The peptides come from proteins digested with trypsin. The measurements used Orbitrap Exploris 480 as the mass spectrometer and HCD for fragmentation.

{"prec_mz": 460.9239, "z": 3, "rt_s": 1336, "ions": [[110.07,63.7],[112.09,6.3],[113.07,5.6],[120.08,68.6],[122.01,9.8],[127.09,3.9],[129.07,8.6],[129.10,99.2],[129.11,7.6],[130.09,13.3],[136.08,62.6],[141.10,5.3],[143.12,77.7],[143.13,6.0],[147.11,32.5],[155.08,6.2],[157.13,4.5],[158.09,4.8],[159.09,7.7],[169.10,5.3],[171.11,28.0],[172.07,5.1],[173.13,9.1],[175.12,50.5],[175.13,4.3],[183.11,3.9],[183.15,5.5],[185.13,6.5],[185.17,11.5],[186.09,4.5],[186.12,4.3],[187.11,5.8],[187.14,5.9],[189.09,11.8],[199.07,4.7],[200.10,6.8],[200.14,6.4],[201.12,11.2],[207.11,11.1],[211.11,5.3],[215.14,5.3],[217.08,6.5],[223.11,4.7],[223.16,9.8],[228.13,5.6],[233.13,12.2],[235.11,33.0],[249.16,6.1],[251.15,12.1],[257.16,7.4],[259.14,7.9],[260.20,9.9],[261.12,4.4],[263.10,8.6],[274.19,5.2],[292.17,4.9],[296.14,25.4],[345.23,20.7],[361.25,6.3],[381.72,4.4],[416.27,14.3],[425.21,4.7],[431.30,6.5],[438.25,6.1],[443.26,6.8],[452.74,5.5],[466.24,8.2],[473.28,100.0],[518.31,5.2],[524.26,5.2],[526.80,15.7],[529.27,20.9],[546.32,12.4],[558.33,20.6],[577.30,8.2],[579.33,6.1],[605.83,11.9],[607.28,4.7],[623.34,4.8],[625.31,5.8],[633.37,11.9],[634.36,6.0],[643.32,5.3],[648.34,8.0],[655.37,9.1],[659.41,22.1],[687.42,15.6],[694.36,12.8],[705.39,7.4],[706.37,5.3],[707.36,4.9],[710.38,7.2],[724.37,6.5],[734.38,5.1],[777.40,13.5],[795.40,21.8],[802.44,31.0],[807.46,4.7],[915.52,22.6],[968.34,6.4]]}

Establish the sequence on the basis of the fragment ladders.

Taking the precursor at m/z 460.9239 with its charge of 3+, we get a neutral mass of 1379.750 Da.

y series | from C-terminus | start H2O + H+ (19.018):
y1 175.12: +156.10 = R
y2 274.19: +99.07 = V
y3 345.23: +71.04 = A
y4 416.27: +71.04 = A
y5 473.28: +57.01 = G
y7 687.42: +214.14 = a mass that would fit L/I + T
y8 802.44: +115.02 = D
y9 915.52: +113.08 = L/I
Last y ion to MH+: 465.24 = an open gap

Series: b; read from: N-terminus; start: a proton (1.007):
b2 171.11: +170.10 = a mass that would fit A + V, or G + L/I
b? 466.24: +295.13 = an open gap
b? 579.33: +113.09 = L/I
b? 694.36: +115.03 = D
b? 795.40: +101.04 = T

Across the two ladders, b 795.40 to the complement of y 473.28: 113.08 = L/I

Sequence with mass gaps: [gap 170.10][gap 295.13]LDTLGAAVR. Read L as L or I.

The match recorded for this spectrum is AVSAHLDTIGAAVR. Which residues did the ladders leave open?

- AV: calculated 170.106, observed 170.10
- SAH: calculated 295.128, observed 295.13
Peptide mass: 1379.752 Da (calculated).

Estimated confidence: firm
Peak labels:
  110.07 H immonium
  112.09 R-NH3 immonium
  129.11 R immonium
  143.12 a(2)
  158.09 y(1)-NH3
  171.11 b(2)
  175.12 y(1)
  200.10 GAA internal
  257.16 y(2)-NH3
  274.19 y(2)
  296.14 SAH internal
  345.23 y(3)
  416.27 y(4)
  438.25 a(5)
  466.24 b(5)
  473.28 y(5)
  526.80 y(10)(2+)
  579.33 b(6)
  605.83 y(12)(2+)
  655.37 y(13)(2+)
  687.42 y(7)
  694.36 b(7)
  777.40 b(8)-H2O
  795.40 b(8)
  802.44 y(8)
  915.52 y(9)